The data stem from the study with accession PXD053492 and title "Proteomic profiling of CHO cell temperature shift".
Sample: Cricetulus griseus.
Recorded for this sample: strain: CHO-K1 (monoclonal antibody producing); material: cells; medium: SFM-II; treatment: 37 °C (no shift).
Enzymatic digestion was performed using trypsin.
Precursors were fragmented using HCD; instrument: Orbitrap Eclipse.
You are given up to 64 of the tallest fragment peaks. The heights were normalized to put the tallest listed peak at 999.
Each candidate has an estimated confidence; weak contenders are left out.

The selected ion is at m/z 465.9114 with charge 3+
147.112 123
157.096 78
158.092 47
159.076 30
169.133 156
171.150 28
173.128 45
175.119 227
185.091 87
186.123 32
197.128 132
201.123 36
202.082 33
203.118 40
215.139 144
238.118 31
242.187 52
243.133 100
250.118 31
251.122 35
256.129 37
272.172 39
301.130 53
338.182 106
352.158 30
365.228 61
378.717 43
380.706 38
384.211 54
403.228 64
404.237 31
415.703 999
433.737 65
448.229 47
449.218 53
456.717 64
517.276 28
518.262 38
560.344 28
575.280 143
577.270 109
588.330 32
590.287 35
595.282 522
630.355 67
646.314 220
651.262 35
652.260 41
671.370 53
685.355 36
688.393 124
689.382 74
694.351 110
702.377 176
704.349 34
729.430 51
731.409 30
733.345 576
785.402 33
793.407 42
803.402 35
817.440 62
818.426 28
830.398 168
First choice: LKTSASNVEQYR [99%]
PTMs: none
Calculated mass: 1394.7154 Da
Mass error: -2.2 ppm
Intensity explained: 24%
Backbone bonds with an ion: 6 of 11
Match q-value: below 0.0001
Measured neutral mass: 1394.712 Da
Stretches of unproven order: L1-K2, T3-S6, E9-Q10
Annotated peaks:
* 595.282 = y4
* 175.119 = y1
* 702.377 = b7
* 694.351 = y5
* 577.270 = y4-H2O
* 338.182 = y2
* 449.218 = y3-NH3
* 242.187 = b2
* 448.229 = y3-H2O
* 158.092 = y1-NH3
* 685.355 = b7-NH3
* 588.330 = b6
Likely also present: VPSAGDVER [z=2] - b2 197.128, y3 403.228, y5 575.280, y6 646.314, y7 733.345, y8 830.398